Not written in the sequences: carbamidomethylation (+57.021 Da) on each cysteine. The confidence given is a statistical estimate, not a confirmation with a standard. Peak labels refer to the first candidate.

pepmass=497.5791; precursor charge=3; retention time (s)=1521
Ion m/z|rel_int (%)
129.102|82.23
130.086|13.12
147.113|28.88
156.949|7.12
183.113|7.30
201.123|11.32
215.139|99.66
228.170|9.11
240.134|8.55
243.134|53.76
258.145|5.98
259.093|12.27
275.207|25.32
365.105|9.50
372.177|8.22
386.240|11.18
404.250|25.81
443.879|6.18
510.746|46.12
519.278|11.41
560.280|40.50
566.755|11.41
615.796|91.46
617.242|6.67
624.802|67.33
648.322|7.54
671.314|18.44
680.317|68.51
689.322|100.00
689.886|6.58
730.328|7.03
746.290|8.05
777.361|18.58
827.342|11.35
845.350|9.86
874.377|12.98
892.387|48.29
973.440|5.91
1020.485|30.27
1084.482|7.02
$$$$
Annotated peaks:
y1	147.113
y2	275.207
y3	404.250
y4	519.278
y5	648.322
y6	777.361
y7	892.387
y8	1020.485
y8++	510.746
y9++	560.280
y10++	624.802
y11++	689.322
b2	243.134
b3	372.177
y1-H2O	129.102
y1-NH3	130.086
y3-H2O	386.240
y7-H2O	874.377
y10-H2O++	615.796
y11-H2O++	680.317
a2	215.139
VK internal	228.170
EK-H2O internal	240.134
EK internal	258.145
EE internal	259.093
Peptide candidates: {"LEEVKDEEDEKK": 0.99}
PTMs: none; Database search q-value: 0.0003; Species: Candida albicans; Neutral mass: 1489.715 Da

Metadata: Sample source (organism): Candida albicans. Digestion: trypsin. Measurements were performed with Q Exactive HF as the instrument.